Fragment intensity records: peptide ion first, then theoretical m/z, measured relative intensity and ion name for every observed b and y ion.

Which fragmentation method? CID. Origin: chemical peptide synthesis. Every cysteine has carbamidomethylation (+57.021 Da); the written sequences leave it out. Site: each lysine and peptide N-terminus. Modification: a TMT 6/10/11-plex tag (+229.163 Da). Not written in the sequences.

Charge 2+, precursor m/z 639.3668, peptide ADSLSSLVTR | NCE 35
1103.615|0.170 [b(9)]
1002.567|0.310 [b(8)]
977.526|0.220 [y(9)]
903.498|0.290 [b(7)]
862.499|0.960 [y(8)]
790.414|0.200 [b(6)]
775.467|0.080 [y(7)]
703.382|0.100 [b(5)]
662.383|0.160 [y(6)]
616.350|0.150 [b(4)]
575.351|0.250 [y(5)]
503.266|0.110 [b(3)]
489.267|0.030 [y(9) 2+]
488.319|0.050 [y(4)]
416.234|1.000 [b(2)]
388.237|0.020 [y(7) 2+]
375.235|0.030 [y(3)]
331.695|0.010 [y(6) 2+]
301.207|0.150 [b(1)]
288.179|0.060 [y(5) 2+]
276.167|0.020 [y(2)]

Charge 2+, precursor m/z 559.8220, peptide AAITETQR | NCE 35
944.525|0.570 [b(7)]
818.437|0.410 [y(7)]
816.466|0.240 [b(6)]
747.400|0.250 [y(6)]
715.419|1.000 [b(5)]
634.315|0.190 [y(5)]
586.376|0.380 [b(4)]
533.268|0.110 [y(4)]
485.328|0.360 [b(3)]
409.722|0.020 [y(7) 2+]
404.225|0.780 [y(3)]
374.203|0.020 [y(6) 2+]
372.244|0.270 [b(2)]
303.178|0.030 [y(2)]
301.207|0.210 [b(1)]
175.119|0.300 [y(1)]

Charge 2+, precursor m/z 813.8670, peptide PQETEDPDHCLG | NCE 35
1278.580|0.060 [b(9)]
1141.521|0.180 [b(8)]
1043.410|0.030 [y(9)]
1026.494|0.010 [b(7)]
929.441|1.000 [b(6)]
776.351|0.490 [b(11) 2+]
719.809|0.560 [b(10) 2+]
698.293|0.590 [y(6)]
685.372|0.040 [b(4)]
639.794|0.210 [b(9) 2+]
601.240|0.020 [y(5)]
584.324|0.040 [b(3)]
486.213|0.090 [y(4)]
455.282|0.020 [b(2)]
349.154|0.030 [y(3)]

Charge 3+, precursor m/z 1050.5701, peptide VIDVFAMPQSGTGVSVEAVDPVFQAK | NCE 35
1817.967|0.020 [b(16)]
1718.898|0.010 [b(15)]
1631.866|0.120 [b(14)]
1532.798|0.010 [b(13)]
1518.837|0.060 [y(12)]
1475.777|0.070 [b(12)]
1431.804|0.030 [y(11)]
1374.729|0.020 [b(11)]
1332.736|0.170 [y(10)]
1317.707|0.050 [b(10)]
1297.180|0.020 [y(23) 2+]
1247.646|0.010 [y(22) 2+]
1230.675|0.060 [b(9)]
1203.693|0.120 [y(9)]
1138.593|0.020 [y(20) 2+]
1132.656|0.200 [y(8)]
1102.617|0.010 [b(8)]
1073.073|0.040 [y(19) 2+]
1033.588|0.700 [y(7)]
1024.547|0.010 [y(18) 2+]
1005.564|1.000 [b(7)]
960.517|0.060 [y(17) 2+]
918.561|0.390 [y(6)]
917.001|0.020 [y(16) 2+]
874.524|0.170 [b(6)]
837.967|0.010 [y(14) 2+]
821.508|0.020 [y(5)]
803.486|0.070 [b(5)]
759.922|0.020 [y(12) 2+]
722.440|0.080 [y(4)]
716.406|0.010 [y(11) 2+]
656.418|0.060 [b(4)]
602.350|0.020 [y(9) 2+]
575.371|0.040 [y(3)]
557.350|0.030 [b(3)]
459.784|0.050 [y(6) 2+]
447.313|0.070 [y(2)]
376.276|0.070 [y(1)]

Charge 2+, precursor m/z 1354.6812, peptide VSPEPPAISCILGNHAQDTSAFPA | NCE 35
1872.984|0.030 [b(16)]
1801.947|0.040 [b(15)]
1688.770|0.040 [y(16)]
1664.888|0.080 [b(14)]
1601.738|0.010 [y(15)]
1550.845|0.040 [b(13)]
1493.823|0.100 [b(12)]
1441.707|0.010 [y(14)]
1380.740|0.050 [b(11)]
1328.623|0.050 [y(13)]
1310.157|0.120 [b(23) 2+]
1261.631|1.000 [b(22) 2+]
1215.539|0.090 [y(12)]
1190.566|0.060 [y(23) 2+]
1188.097|0.390 [b(21) 2+]
1158.517|0.050 [y(11)]
1152.578|0.090 [b(20) 2+]
1109.062|0.110 [b(19) 2+]
1107.625|0.060 [b(9)]
1098.523|0.020 [y(21) 2+]
1058.538|0.280 [b(18) 2+]
1044.474|0.030 [y(10)]
1034.002|0.040 [y(20) 2+]
1020.593|0.130 [b(8)]
1001.025|0.100 [b(17) 2+]
936.949|0.120 [y(18) 2+]
907.416|0.070 [y(9)]
901.431|0.070 [y(17) 2+]
836.472|0.050 [b(6)]
739.419|0.040 [b(5)]
708.320|0.010 [y(7)]
642.366|0.260 [b(4)]
416.271|0.030 [b(2)]

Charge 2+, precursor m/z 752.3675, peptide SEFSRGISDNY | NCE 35
1187.533|0.020 [y(10)]
1058.490|0.080 [y(9)]
1006.552|0.010 [b(7)]
911.422|0.020 [y(8)]
836.446|0.030 [b(5)]
680.345|0.030 [b(4)]
661.831|0.240 [b(10) 2+]
611.267|0.020 [y(5)]
604.809|1.000 [b(9) 2+]
593.313|0.030 [b(3)]
547.296|0.030 [b(8) 2+]
503.780|0.020 [b(7) 2+]
447.238|0.030 [b(6) 2+]
446.245|0.070 [b(2)]
418.727|0.040 [b(5) 2+]
317.202|0.020 [b(1)]

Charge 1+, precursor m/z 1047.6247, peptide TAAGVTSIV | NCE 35
930.546|1.000 [b(8)]
817.462|0.982 [b(7)]
730.430|0.661 [b(6)]
629.382|0.875 [b(5)]
530.314|0.500 [b(4)]
473.292|0.286 [b(3)]
402.255|0.179 [b(2)]
331.218|0.071 [b(1)]